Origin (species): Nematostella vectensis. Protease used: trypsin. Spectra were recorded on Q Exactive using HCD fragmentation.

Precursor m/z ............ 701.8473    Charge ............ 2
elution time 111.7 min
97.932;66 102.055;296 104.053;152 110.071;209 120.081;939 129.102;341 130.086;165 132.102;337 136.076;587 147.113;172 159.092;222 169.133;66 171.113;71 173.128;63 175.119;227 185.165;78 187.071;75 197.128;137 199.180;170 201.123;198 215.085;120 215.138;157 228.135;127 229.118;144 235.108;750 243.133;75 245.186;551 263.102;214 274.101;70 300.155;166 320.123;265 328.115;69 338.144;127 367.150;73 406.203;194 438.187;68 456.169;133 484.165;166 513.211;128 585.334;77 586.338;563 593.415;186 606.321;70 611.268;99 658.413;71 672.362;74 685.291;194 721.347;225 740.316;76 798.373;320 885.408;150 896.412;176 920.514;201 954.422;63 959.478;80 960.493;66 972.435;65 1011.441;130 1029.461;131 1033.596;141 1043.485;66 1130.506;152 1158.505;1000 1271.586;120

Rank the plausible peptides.
DFGVEHLSSGELL (prob. 0.99)

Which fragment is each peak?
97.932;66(unknown) 102.055;296(imm E) 104.053;152(unknown) 110.071;209(imm H) 120.081;939(imm F) 129.102;341(unknown) 130.086;165(unknown) 132.102;337(y1+) 136.076;587(unknown) 147.113;172(unknown) 159.092;222(unknown) 169.133;66(unknown) 171.113;71(unknown) 173.128;63(internal LS-CO) 175.119;227(unknown) 185.165;78(unknown) 187.071;75(internal GE) 197.128;137(unknown) 199.180;170(unknown) 201.123;198(internal LS) 215.085;120(unknown) 215.138;157(internal EL-CO) 228.135;127(unknown) 229.118;144(internal VE) 235.108;750(a2+) 243.133;75(internal EL) 245.186;551(y2+) 263.102;214(b2+) 274.101;70(internal SGE) 300.155;166(internal GEL) 320.123;265(b3+) 328.115;69(unknown) 338.144;127(unknown) 367.150;73(unknown) 406.203;194(unknown) 438.187;68(unknown) 456.169;133(unknown) 484.165;166(unknown) 513.211;128(unknown) 585.334;77(unknown) 586.338;563(unknown) 593.415;186(unknown) 606.321;70(unknown) 611.268;99(unknown) 658.413;71(unknown) 672.362;74(unknown) 685.291;194(b6+) 721.347;225(unknown) 740.316;76(unknown) 798.373;320(b7+) 885.408;150(b8+) 896.412;176(unknown) 920.514;201(unknown) 954.422;63(b9-H2O+) 959.478;80(unknown) 960.493;66(unknown) 972.435;65(b9+) 1011.441;130(b10-H2O+) 1029.461;131(b10+) 1033.596;141(unknown) 1043.485;66(unknown) 1130.506;152(a11+) 1158.505;1000(b11+) 1271.586;120(b12+)

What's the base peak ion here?
At m/z 1158.505: b11+, corresponding to the first 11 residues (DFGVEHLSSGE), charge 1+.

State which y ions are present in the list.
y1 and y2.